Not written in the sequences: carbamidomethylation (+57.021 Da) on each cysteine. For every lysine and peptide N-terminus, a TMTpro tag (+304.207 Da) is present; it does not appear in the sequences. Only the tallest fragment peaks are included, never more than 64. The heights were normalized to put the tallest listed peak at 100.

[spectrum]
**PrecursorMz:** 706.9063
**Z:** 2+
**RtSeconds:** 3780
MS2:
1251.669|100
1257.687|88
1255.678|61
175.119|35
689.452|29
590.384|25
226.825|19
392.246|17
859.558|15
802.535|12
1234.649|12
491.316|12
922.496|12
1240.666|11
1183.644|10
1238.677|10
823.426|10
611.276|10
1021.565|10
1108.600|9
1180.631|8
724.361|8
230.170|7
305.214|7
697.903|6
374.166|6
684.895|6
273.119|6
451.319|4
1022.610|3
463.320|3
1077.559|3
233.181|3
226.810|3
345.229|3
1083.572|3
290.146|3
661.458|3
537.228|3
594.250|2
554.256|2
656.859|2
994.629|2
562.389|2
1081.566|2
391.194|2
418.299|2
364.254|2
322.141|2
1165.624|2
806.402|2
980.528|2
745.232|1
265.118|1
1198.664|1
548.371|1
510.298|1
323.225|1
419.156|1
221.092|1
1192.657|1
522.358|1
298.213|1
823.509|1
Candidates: {"SVVVLGYTDR": 0.99}
PTMs: only the fixed ones
Intensity explained: 39%
Backbone bonds with an ion: 9 of 9
Measured neutral mass: 1411.798 Da
Fragment assignments: 175.119 = y1; 689.452 = b4; 590.384 = b3; 392.246 = b1; 859.558 = b6; 802.535 = b5; 491.316 = b2; 922.496 = y8; 823.426 = y7; 611.276 = y5; 1021.565 = y9; 724.361 = y6; 305.214 = tag ion; 697.903 = parent-H2O++; 374.166 = y3-NH3; 273.119 = y2-NH3; 1022.610 = b7; 463.320 = a2; 290.146 = y2; 661.458 = a4; 537.228 = y4-NH3; 594.250 = y5-NH3; 554.256 = y4; 994.629 = a7; 562.389 = a3; 391.194 = y3; 364.254 = a1; 322.141 = int(GYT); 806.402 = y7-NH3; 298.213 = int(VVV)

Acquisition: Enzyme: trypsin. Spectrometer: Orbitrap Fusion Lumos.